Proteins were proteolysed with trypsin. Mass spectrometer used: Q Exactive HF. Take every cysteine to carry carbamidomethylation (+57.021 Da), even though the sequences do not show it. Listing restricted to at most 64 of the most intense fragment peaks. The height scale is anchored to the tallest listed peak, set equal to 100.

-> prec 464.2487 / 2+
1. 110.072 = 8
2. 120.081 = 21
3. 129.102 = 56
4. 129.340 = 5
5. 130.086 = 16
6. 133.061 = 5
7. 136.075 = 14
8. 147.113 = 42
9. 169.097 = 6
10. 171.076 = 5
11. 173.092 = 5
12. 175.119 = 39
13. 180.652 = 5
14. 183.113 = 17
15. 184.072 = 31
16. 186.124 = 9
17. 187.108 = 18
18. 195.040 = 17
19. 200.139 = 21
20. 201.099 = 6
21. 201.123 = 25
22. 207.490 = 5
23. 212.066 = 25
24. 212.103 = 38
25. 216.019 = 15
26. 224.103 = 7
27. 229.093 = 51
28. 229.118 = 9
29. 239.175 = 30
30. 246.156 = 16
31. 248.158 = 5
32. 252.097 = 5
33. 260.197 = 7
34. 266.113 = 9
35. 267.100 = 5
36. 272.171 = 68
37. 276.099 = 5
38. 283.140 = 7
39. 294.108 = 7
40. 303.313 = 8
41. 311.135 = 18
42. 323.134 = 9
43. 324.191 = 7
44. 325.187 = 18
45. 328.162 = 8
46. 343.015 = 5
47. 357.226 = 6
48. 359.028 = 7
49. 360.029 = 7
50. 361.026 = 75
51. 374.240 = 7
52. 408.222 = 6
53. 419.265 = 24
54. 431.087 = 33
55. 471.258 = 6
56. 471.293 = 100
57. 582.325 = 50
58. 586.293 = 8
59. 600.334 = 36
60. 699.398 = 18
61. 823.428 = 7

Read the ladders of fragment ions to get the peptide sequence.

Neutral precursor mass: 926.483 Da, from m/z 464.2487 at charge 2+.

y-ion ladder, read starting at the C-terminus, from H2O plus a proton (19.018):
y1 147.113: +128.095 = K
y2 260.197: +113.084 = L/I
y3 374.240: +114.043 = N
y4 471.293: +97.053 = P
y5 600.334: +129.041 = E
y6 699.398: +99.064 = V
From the last y ion to the intact peptide (MH+): 228.09 = a gap that fits D + L/I, or E + V, or M + P, or N + N (order open)

b series from the N-terminal end, starting value H+ (1.007):
b2 229.093: +228.086 = a gap that fits M + P, or N + N (order open)
b3 328.162: +99.069 = V

From these steps alone: <228.086>VEPNLK. L stands for leucine or isoleucine, which have the same mass.

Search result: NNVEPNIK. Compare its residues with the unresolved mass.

The gap of 228.086 is NN, calculated 228.086.
Total: 926.482 Da calculated, 926.483 Da from the precursor.

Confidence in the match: 99%
Peak identities: 147.113 [y1], 260.197 [y2], 374.240 [y3], 471.293 [y4], 600.334 [y5], 699.398 [y6], 229.093 [b2], 328.162 [b3], 129.102 [y1-H2O], 130.086 [y1-NH3], 582.325 [y5-H2O], 212.066 [b2-NH3], 311.135 [b3-NH3], 201.099 [a2], 325.187 [internal-PNI]